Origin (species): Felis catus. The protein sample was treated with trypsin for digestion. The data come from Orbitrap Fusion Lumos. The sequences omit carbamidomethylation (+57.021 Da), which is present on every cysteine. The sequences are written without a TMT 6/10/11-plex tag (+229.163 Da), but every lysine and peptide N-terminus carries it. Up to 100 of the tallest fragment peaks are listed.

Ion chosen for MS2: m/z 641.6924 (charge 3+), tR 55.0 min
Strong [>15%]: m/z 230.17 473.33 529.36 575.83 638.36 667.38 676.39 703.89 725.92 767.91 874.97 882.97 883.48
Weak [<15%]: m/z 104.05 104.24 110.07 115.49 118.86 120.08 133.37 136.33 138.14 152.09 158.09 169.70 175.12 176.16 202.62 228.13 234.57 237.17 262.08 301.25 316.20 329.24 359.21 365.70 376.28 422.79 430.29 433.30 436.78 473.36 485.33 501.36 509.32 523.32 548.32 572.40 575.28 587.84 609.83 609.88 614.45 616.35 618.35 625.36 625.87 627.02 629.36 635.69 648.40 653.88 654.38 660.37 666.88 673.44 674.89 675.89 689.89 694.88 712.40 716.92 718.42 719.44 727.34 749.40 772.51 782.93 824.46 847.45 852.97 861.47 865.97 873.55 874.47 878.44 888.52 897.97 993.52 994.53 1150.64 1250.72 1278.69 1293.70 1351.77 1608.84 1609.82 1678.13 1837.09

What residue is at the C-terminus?
R, that is, arginine.

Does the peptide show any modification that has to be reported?
None to report.

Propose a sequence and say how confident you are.
EESIKETMQITR
Confidence in the match: 0.99

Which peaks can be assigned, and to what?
{"imm M": 104.05, "y1-NH3": 158.09, "y1": 175.12, "tag ion": 230.17, "b1": 359.21, "b5²⁺": 523.32, "b3": 575.28, "b6²⁺": 587.84, "y8²⁺": 618.35, "b7-H2O²⁺": 629.36, "parent-H2O³⁺": 635.69, "b7²⁺": 638.36, "y9²⁺": 674.89, "b8-H2O²⁺": 694.88, "b8²⁺": 703.89, "y10²⁺": 718.42, "y6": 749.40, "b9²⁺": 767.91, "y11²⁺": 782.93, "b10²⁺": 824.46, "b11-H2O²⁺": 865.97, "y7": 878.44}

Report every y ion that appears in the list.
y1, y6, y7, y8, y9, y10 and y11.